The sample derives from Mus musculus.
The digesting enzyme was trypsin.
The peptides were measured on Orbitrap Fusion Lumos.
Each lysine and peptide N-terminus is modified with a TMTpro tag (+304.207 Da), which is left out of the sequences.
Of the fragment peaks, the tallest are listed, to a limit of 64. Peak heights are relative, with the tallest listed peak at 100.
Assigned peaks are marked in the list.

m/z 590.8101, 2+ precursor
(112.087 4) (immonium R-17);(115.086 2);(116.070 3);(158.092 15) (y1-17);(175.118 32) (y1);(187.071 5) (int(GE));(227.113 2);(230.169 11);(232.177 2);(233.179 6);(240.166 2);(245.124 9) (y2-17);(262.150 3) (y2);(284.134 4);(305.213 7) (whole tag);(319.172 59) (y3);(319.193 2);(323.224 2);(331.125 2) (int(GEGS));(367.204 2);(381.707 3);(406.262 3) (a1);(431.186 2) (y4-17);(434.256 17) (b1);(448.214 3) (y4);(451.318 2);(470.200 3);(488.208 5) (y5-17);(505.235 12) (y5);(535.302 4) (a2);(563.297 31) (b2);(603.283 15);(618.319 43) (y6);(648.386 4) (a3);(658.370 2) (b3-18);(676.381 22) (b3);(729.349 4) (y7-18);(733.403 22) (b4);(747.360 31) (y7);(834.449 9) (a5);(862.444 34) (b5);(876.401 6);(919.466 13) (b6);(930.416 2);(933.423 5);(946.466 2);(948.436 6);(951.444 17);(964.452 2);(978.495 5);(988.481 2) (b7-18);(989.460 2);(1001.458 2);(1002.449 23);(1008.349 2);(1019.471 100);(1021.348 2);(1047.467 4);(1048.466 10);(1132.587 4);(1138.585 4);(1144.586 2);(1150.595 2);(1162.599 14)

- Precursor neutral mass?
  Neutral mass: 1179.606 Da; formula: (m/z − 1.00728) × 2.

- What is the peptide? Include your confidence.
  EELGEGSR
Reliability: near certain, 99%

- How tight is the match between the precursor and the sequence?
  The error is 0.0 ppm, given a calculated m/z of 590.8101.

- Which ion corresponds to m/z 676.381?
  It is b3 at m/z 676.381: the first 3 residues (EEL), charge 1+.